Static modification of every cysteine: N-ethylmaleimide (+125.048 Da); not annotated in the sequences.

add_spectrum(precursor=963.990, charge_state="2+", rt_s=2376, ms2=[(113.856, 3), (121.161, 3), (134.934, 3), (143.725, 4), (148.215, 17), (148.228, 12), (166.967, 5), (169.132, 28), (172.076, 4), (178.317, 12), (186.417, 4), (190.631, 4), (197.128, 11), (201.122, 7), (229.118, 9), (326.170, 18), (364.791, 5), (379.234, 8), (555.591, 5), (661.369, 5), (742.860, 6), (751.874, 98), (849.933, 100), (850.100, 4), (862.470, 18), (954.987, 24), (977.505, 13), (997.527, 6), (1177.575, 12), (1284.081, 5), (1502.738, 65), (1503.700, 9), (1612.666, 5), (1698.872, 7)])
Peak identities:
y8 862.470
y9 977.505
y11 1177.575
y14 1502.738
y14 2+ 751.874
y16 1698.872
y16 2+ 849.933
b2 229.118
b3 326.170
y14-H2O 2+ 742.860
a2 201.122
precursor-H2O 2+ 954.987
internal VP-CO 169.132
internal VP 197.128
Leading candidate: EVPVPVEAEDGSSQTVRK
Confidence: probable
Mods: none
Chemical formula: C81H135N23O31
Matched intensity: 77%
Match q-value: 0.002
Measured neutral mass: 1925.965 Da
Order not fixed by the main ion series: E1-V2, P5-E7, A8-E9, G11-K18

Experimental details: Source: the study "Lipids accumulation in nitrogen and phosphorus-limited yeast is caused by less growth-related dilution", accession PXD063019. Species in the dataset: Yarrowia lipolytica and Rhodotorula toruloides. Enzyme: trypsin. Fragmentation mode: HCD.